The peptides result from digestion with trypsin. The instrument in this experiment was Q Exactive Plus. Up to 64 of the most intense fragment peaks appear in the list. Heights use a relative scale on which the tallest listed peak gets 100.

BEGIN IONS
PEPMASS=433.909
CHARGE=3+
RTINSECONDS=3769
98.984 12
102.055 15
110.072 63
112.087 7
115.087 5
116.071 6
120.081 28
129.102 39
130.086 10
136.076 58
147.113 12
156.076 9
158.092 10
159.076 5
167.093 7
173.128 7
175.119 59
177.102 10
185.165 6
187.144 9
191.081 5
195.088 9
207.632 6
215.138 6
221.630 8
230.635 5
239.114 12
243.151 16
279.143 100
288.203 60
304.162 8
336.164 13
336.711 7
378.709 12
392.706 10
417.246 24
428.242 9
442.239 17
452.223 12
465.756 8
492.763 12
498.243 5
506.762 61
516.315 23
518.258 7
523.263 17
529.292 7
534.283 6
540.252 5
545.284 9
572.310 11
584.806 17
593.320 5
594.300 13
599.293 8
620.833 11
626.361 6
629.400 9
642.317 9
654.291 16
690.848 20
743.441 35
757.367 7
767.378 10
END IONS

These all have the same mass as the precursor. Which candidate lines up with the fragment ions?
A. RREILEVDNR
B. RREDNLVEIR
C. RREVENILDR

Result: B, RREDNLVEIR.

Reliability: confident
Annotation: 279.143 (b4++) | 506.762 (b8++) | 288.203 (y2+) | 175.119 (y1+) | 743.441 (y6+) | 417.246 (y3+) | 516.315 (y4+) | 442.239 (b7++) | 654.291 (b5-NH3+) | 102.055 (immonium E) | 336.164 (b5++) | 572.310 (y9++) | 392.706 (b6++) | 767.378 (b6-NH3+) | 158.092 (y1-NH3+) | 629.400 (y5+) | 221.630 (b3++) | 112.087 (immonium R-NH3) | 540.252 (b4-NH3+)